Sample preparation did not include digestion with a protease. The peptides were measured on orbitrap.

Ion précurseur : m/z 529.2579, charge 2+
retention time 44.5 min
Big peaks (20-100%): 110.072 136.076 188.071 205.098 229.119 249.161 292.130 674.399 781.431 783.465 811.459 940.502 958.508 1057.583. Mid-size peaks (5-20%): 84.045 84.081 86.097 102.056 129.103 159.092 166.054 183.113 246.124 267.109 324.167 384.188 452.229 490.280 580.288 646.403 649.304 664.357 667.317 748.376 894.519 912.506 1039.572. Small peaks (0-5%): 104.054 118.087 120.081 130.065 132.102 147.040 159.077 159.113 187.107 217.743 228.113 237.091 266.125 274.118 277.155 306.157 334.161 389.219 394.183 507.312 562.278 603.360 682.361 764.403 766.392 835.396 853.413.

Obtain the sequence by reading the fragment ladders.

With a charge of 2+, the precursor at m/z 529.2579 amounts to 1056.501 Da as a neutral molecule.

The b ladder begins at 1.007 (a proton) and is read from the N-terminus:
b2 187.107: +186.100 = a gap, perhaps S + V
b3 324.167: +137.060 = H
b4 452.229: +128.062 = Q
b5 580.288: +128.059 = Q
b6 667.317: +87.029 = S
b7 766.392: +99.075 = V
b8 853.413: +87.021 = S
Delta mass, final b ion to full peptide (MH+ minus water): 186.08 = W

The steps fix (186.100 Da)HQQSVSW, where a mass stands for residues that they leave open.

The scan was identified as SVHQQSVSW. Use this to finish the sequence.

186.100 = SV (calculated 186.100)
Whole peptide: calculated 1056.499 Da, measured 1056.501.

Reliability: very high
Peak labels: 84.045 [imm Q-NH3], 110.072 [imm H], 159.092 [imm W], 159.113 [a2], 187.107 [b2], 205.098 [y1], 274.118 [y2-H2O], 292.130 [y2], 306.157 [b3-H2O], 324.167 [b3], 334.161 [b6++], 394.183 [internal-HQQ], 452.229 [b4], 562.278 [b5-H2O], 580.288 [b5], 649.304 [b6-H2O], 667.317 [b6], 748.376 [b7-H2O], 766.392 [b7], 835.396 [b8-H2O], 853.413 [b8]
Likely also present: YLGRLAHEV [z=2] - 118.087 [y1], 277.155 [b2], 384.188 [y3], 490.280 [b4], 603.360 [b5], 674.399 [b6], 781.431 [y7], 811.459 [b7], 894.519 [y8], 940.502 [b8]